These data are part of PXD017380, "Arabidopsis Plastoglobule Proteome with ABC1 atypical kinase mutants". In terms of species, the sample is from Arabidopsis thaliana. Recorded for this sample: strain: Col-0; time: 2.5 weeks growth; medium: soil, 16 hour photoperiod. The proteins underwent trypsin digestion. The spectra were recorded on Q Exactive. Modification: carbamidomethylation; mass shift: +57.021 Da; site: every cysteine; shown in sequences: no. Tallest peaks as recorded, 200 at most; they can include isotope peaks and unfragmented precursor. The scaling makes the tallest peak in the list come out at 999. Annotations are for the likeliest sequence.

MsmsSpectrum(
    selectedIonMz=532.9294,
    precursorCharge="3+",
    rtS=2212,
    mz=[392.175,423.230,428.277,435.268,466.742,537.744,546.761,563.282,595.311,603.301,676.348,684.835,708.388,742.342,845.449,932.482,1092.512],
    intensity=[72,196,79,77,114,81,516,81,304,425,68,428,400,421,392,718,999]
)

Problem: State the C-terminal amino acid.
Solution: Arginine, written R.

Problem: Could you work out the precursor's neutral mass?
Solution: 1595.766 Da, calculated as (m/z − 1.00728) × 3.

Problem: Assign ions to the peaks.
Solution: 435.268 y3 +FLR, 595.311 y4 +C, 708.388 y5 +L, 845.449 y6 +H, 423.230 y6++, 932.482 y7 +S, 466.742 y7++, 1092.512 y8 +C, 546.761 y8++, 603.301 y9++ +L, 684.835 y10++ +Y, 742.342 y11++ +D, 392.175 b3 +IDY, 537.744 y8-H2O++

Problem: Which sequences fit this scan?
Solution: IDYLCSHLCFLR [near certain, 99%]

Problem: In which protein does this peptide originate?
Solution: Myrosinase 2 (TGG2, Q9C5C2), residues 452 to 463; the same sequence is also encoded elsewhere (other genes: 4).